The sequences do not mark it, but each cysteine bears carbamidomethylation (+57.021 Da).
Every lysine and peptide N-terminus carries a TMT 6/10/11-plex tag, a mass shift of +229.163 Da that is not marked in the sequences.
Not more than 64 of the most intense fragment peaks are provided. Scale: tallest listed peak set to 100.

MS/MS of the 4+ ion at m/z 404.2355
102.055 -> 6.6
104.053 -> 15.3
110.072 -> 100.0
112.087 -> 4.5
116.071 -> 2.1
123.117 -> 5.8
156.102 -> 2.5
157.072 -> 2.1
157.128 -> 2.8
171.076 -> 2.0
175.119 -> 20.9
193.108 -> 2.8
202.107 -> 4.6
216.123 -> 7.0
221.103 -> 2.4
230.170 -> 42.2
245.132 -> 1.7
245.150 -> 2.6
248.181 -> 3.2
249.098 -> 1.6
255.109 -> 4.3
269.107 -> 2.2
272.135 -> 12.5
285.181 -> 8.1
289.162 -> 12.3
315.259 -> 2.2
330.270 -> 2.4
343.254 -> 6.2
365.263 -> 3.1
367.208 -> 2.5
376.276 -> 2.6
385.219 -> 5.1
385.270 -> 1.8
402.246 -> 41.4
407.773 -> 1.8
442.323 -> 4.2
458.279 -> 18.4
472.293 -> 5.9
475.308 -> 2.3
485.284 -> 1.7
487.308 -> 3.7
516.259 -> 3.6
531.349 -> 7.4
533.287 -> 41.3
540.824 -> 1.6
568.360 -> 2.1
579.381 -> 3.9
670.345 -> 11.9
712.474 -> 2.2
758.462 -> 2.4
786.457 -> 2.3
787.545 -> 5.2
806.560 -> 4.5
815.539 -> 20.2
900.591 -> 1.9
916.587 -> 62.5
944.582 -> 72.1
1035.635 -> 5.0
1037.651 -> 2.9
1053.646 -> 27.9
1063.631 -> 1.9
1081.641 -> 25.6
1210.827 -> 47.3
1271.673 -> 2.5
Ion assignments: y1 +R = 175.119; y2 +N = 289.162; y3 +L = 402.246; y4 +M = 533.287; y5 +H = 670.345; y8 +DKE = 1271.673; b1 +L = 343.254; b2 +D = 458.279; b3 +K = 815.539; b4 +E = 944.582; b5 +H = 1081.641; y2-NH3 = 272.135; y3-NH3 = 385.219; y4-NH3 = 516.259; b5-H2O = 1063.631; a1 = 315.259; a3 = 787.545; a4 = 916.587; a5 = 1053.646; ML internal = 245.132; HM internal = 269.107; KE internal = 487.308; imm E = 102.055; imm M = 104.053; imm H = 110.072; imm R-NH3 = 112.087; tag ion = 230.170
Possible peptides:
1. LDKEHMLNR | high, 99%
PTMs: only the fixed ones; Chemical formula: C64[13C]8H122N18[15N]2O19S; Calculated mass: 1612.9125 Da; Bonds covered: 8 of 8; Residues the ladder does not order: none

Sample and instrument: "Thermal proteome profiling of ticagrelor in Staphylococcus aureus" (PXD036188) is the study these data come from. Biological source: Staphylococcus aureus. Experimental condition: tmt mix: ticagrelor doses and temperatures (2D thermal proteome profiling). The proteins underwent trypsin digestion. Instrument used: Q Exactive.